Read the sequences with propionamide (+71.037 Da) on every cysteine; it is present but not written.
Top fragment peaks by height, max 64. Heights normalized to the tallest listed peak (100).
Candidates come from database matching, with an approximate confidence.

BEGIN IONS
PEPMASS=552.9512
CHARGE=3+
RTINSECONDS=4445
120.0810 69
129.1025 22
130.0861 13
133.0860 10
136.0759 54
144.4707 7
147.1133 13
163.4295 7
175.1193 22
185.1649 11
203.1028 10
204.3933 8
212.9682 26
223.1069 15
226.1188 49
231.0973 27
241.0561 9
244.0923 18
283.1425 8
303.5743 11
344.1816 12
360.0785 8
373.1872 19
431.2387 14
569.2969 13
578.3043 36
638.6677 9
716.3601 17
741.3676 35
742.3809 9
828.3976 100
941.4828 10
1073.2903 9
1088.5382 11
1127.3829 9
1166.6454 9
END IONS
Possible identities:
1. TELPQFISYFQQR	almost certain, 99%
Mods: none
Chemical formula: C77H113N19O22
Theoretical neutral mass: 1655.8308 Da
Explained intensity: 67%
From protein: Tubulin tyrosine ligase like 12 (TTLL12, Q08E58)
Location: 406-418
Organism: Bos taurus
Annotated peaks: 120.0810 is F immonium, 136.0759 is Y immonium, 175.1193 is y1, 203.1028 is a2, 226.1188 is internal-PQ, 231.0973 is b2, 344.1816 is b3, 373.1872 is internal-PQF, 431.2387 is y3, 569.2969 is b5, 578.3043 is y4, 716.3601 is b6, 741.3676 is y5, 828.3976 is y6, 941.4828 is y7

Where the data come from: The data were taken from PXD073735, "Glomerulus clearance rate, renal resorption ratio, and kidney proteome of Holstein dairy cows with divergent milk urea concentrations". The analysed material came from Bos taurus. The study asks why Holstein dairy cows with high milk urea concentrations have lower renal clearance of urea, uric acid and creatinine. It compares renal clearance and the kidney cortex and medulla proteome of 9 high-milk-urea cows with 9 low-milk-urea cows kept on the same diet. Proteins were subjected to digestion with trypsin. Spectra were acquired on Q Exactive HF.